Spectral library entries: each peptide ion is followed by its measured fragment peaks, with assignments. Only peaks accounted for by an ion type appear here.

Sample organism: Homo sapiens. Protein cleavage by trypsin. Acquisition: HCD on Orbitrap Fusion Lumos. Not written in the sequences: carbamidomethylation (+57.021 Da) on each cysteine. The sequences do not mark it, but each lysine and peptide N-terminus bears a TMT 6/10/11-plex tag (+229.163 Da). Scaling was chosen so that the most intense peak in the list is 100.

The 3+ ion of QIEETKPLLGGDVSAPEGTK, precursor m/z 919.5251
230.170 79 intact tag
358.230 33 b1
376.277 34 y1
534.346 39 y3
594.358 22 b6++
600.356 13 b3
663.387 11 y4
699.422 26 b8++
729.400 16 b4
755.968 31 b9++
760.440 94 y5
831.477 19 y6
870.503 100 b12++
913.528 18 precursor-H2O+++
954.548 12 b14-H2O++
963.550 24 b14++
1246.639 19 y11
1359.731 12 y12
Estimated probability: 99%